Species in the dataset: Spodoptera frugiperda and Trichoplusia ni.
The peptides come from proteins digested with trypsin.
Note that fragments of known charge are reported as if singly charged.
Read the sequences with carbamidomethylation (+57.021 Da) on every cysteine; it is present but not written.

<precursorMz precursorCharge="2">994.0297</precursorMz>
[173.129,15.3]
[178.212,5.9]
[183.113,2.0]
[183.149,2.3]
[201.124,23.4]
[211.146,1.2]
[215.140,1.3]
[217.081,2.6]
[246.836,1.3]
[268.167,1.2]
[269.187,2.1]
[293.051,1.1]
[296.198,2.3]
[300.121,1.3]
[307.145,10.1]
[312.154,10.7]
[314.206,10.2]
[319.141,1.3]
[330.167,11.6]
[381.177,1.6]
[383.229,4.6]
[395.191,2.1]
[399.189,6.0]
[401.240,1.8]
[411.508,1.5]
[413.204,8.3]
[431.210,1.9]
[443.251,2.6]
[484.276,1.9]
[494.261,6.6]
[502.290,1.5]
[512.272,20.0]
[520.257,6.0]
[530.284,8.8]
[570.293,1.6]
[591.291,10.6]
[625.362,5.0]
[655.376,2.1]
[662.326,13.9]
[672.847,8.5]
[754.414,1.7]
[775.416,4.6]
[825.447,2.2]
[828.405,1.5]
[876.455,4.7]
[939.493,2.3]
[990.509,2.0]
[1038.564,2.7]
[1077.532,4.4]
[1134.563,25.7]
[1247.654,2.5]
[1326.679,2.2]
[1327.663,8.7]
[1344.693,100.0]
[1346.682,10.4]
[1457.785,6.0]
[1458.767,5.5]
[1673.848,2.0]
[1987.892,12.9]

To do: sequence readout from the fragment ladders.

Precursor: m/z 994.0297; charge: 2+; neutral mass: 1986.045 Da.

Starting from water plus a proton (19.018), the y series reads from the C-terminus:
y2 307.145: +288.127 = a gap consistent with C(+57.02) + K
y4 520.257: +213.112 = a gap consistent with G + R, or N + V
y5 591.291: +71.034 = A
y6 662.326: +71.035 = A
y7 775.416: +113.090 = L/I
y8 876.455: +101.039 = T
y9 990.509: +114.054 = N
y10 1077.532: +87.023 = S
y11 1134.563: +57.031 = G
y12 1247.654: +113.091 = L/I
y13 1344.693: +97.039 = P
y14 1457.785: +113.092 = L/I
y16 1673.848: +216.063 = a gap consistent with D + T, or E + S
Taking the last y ion from MH+ leaves 313.20 = a gap, not read here

Here is the b series, read from the N-terminus and starting from a proton (1.007):
b2 201.124: +200.117 = a gap consistent with L/I + S, or T + V
b3 314.206: +113.082 = L/I
b4 401.240: +87.034 = S
b5 530.284: +129.044 = E

So far the sequence reads {200.117}LSELPLGSNTLAA{213.112}{288.127}, with masses in place of the unread parts. Each L may be isoleucine.

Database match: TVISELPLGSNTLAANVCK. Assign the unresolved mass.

Gap 200.117 -> TV (200.116)
Gap 213.112 -> NV (213.111)
Gap 288.127 -> C(cam)K (288.126)
Calculated mass 1986.046 Da; observed 1986.045 Da.

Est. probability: 99%
Annotation: 307.145 -> y2, 520.257 -> y4, 591.291 -> y5, 662.326 -> y6, 775.416 -> y7, 876.455 -> y8, 990.509 -> y9, 1077.532 -> y10, 1134.563 -> y11, 1247.654 -> y12, 1344.693 -> y13, 672.847 -> y13 2+, 1457.785 -> y14, 1673.848 -> y16, 201.124 -> b2, 314.206 -> b3, 401.240 -> b4, 530.284 -> b5, 1326.679 -> y13-H2O, 1327.663 -> y13-NH3, 183.113 -> b2-H2O, 296.198 -> b3-H2O, 383.229 -> b4-H2O, 512.272 -> b5-H2O, 625.362 -> b6-H2O, 173.129 -> a2, 502.290 -> a5, 183.149 -> int. LP-CO, 211.146 -> int. LP, 215.140 -> int. TL, 217.081 -> int. SE, 268.167 -> int. PLG, 312.154 -> int. ISE-H2O, 330.167 -> int. ISE, 443.251 -> int. ISEL